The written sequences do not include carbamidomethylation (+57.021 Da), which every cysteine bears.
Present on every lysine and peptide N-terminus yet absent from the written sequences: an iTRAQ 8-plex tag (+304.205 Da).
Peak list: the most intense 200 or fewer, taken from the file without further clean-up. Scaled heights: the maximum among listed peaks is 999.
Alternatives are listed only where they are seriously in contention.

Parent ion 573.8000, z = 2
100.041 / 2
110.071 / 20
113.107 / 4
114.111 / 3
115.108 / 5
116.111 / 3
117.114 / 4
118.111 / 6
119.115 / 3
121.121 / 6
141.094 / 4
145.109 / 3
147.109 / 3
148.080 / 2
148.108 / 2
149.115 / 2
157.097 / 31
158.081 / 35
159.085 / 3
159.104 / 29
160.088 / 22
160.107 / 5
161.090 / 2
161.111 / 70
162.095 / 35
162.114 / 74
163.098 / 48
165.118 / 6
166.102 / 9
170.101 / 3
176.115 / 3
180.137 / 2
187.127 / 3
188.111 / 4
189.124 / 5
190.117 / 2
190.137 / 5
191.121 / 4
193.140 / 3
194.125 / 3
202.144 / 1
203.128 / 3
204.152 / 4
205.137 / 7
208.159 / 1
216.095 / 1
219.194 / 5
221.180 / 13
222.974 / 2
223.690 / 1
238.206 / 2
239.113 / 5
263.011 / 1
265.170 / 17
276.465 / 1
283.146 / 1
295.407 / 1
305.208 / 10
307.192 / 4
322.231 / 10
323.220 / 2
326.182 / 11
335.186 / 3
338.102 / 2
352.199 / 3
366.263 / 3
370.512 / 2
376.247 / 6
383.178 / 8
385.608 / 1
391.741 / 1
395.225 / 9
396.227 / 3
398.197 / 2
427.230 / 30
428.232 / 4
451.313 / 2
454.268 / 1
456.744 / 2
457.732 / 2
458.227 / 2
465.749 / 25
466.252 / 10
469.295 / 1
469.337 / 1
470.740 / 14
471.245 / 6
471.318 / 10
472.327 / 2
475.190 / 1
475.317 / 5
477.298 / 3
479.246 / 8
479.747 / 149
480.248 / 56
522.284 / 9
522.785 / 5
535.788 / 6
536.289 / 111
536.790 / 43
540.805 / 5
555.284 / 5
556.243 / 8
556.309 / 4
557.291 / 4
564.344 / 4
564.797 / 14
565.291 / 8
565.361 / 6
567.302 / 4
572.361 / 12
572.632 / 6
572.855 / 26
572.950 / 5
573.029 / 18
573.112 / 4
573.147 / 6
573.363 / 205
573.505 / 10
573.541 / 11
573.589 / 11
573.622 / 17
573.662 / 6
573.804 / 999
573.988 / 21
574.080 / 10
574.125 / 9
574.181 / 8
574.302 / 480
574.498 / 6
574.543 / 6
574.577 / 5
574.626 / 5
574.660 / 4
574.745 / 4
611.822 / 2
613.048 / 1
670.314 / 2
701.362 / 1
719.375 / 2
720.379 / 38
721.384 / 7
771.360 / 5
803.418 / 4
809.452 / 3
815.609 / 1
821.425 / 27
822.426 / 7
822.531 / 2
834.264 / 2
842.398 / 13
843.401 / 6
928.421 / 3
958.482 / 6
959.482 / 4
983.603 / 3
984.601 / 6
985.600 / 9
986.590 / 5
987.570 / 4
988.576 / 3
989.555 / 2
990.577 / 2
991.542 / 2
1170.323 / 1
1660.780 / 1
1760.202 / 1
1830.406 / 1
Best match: ATAGDTHLG, probable
Modifications: only the fixed ones; Mass error: -11.2 ppm; Matched intensity: 50%; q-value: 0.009; Protein match: Protein heat shock protein Hsp70 (HSP70A, B7FQ84); Location: 222-230; Species: Phaeodactylum tricornutum; Neutral mass: 1145.585 Da; Peptide ends: one end was not made by the enzyme; Order taken from the database: A3-D5
Peaks accounted for:
573.804: parent++
479.747: b7++
536.289: b8++
480.248: b7++ isotope
536.790: b8++ isotope
720.379: b5+
427.230: y4+
821.425: b6+
110.071: immonium H
564.797: parent-H2O++
470.740: b7-H2O++
326.182: y3+
565.291: parent-NH3++
721.384: b5+ isotope
822.426: b6+ isotope
121.121: reporter
958.482: b7+
376.247: b1+
118.111: reporter
471.245: b7-H2O++ isotope
115.108: reporter
189.124: y2+
771.360: y8+
803.418: b6-H2O+
113.107: reporter
428.232: y4+ isotope
959.482: b7+ isotope
117.114: reporter
477.298: b2+
116.111: reporter
114.111: reporter
352.199: THL internal
119.115: reporter
670.314: y7+

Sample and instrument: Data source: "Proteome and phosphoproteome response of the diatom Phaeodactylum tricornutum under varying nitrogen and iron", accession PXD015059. The biological material was derived from Phaeodactylum tricornutum. Conditions of this sample: material: cells. Digestion protease: trypsin. The instrument was LTQ Orbitrap Velos.